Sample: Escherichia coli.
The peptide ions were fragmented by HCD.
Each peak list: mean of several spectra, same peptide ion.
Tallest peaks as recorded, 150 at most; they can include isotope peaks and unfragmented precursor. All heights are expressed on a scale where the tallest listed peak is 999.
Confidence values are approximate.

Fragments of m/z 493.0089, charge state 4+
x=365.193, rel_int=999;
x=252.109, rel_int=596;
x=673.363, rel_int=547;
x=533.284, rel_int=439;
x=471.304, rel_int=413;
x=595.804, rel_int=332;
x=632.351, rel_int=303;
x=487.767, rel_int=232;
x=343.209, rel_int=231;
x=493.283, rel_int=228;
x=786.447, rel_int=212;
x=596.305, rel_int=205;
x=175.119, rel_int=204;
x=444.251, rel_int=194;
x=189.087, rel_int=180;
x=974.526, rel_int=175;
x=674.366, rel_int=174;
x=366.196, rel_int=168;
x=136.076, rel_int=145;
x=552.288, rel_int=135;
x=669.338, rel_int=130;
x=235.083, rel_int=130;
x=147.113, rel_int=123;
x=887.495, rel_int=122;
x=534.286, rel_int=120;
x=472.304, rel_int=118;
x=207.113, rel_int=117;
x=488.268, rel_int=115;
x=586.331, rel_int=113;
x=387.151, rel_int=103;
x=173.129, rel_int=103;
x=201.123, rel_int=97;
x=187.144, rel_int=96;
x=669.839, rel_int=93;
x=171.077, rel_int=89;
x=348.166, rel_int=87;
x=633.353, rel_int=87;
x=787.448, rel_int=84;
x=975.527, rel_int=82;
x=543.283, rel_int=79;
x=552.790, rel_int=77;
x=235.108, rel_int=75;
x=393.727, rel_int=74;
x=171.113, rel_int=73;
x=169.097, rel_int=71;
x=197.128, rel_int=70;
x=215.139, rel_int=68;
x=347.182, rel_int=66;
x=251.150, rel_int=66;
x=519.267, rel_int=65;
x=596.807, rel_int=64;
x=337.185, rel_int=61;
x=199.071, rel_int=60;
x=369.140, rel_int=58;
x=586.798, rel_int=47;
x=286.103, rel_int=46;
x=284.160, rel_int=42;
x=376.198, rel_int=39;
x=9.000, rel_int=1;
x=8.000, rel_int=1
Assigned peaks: b3 365.19, b2 252.11, y6 673.36, b5 533.28, y4 471.30, y11++ 595.80, b6 632.35, y9++ 487.77, y3 343.21, y7 786.45, y11++ M+1 596.31, y1 175.12, y8++ 444.25, internal ST 189.09, y9 974.53, y6 M+1 674.37, b3 M+1 366.20, y10++ 552.29, y12++ 669.34, b2-NH3 235.08, y8 887.50, b5 M+1 534.29, y4 M+1 472.30, internal FS-CO 207.11, y9++ M+1 488.27, y5 586.33, internal IS-CO 173.13, internal IS 201.12, internal TI-CO 187.14, y12++ M+1 669.84, internal ST-H2O 171.08, b3-NH3 348.17, b6 M+1 633.35, y7 M+1 787.45, y9 M+1 975.53, y10-H2O++ 543.28, y10++ M+1 552.79, internal FS 235.11, y7++ 393.73, internal AV 171.11, internal PA 169.10, internal TI-H2O 197.13, internal TI 215.14, b3-H2O 347.18, internal HI 251.15, y11++ M+2 596.81, y6++ 337.19, y11-H2O++ 586.80
Top candidate: NHIPAVFSESTISDKPAR
Match probability: 0.99
Modified residues: none | Molecular formula: C86H137N25O28 | Bonds covered: 14 of 17 | Residues the ladder does not order: N1-H2, P4-A5, P16-A17